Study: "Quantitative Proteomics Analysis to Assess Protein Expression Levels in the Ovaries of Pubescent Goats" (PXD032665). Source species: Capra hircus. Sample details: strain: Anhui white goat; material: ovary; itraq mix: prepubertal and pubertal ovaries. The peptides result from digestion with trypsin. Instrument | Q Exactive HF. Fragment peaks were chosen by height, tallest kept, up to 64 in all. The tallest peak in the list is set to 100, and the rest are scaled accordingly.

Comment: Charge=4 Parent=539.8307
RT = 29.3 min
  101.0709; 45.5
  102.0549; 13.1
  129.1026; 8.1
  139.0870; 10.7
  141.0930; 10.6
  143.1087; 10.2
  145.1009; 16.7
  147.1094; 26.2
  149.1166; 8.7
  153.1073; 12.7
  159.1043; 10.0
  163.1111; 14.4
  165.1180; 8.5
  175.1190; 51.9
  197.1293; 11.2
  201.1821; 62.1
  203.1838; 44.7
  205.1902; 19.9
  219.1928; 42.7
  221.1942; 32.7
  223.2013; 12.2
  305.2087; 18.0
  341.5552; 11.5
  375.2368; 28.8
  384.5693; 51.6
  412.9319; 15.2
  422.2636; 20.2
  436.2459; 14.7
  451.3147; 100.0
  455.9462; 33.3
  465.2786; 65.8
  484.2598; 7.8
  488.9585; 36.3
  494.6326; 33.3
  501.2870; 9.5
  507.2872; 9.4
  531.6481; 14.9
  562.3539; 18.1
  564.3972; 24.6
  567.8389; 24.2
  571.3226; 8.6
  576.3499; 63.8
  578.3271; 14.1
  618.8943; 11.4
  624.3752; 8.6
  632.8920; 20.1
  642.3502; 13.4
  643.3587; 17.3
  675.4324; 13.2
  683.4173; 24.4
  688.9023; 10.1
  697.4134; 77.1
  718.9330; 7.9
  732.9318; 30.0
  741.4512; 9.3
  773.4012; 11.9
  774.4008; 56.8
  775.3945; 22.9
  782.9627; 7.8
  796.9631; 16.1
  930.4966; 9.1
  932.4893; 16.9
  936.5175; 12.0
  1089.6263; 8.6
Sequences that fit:
1) (itraq8)-RK(itraq8)EEIEAQIK(itraq8)	0.95
Modified residues: an iTRAQ 8-plex tag on the N-terminus, an iTRAQ 8-plex tag on K2 and an iTRAQ 8-plex tag on K10
Monoisotopic mass: 2155.3093 Da
Error: -7.2 ppm
Cleavages seen: 7 of 9
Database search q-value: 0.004
Precursor neutral mass: 2155.294 Da
Order not shown by the fragments: R1-E3
Fragment annotation:
101.0709	imm. Q
102.0549	imm. E
305.2087	cleaved tag
341.5552	b3+++
384.5693	b4+++
422.2636	b5+++
451.3147	y1
465.2786	b6+++
488.9585	b7+++
531.6481	b8+++
564.3972	y2
567.8389	y7++
576.3499	b4++
624.3752	b5-NH3++
632.8920	b5++
675.4324	y3-NH3
688.9023	b6-NH3++
697.4134	b6++
732.9318	b7++
796.9631	b8++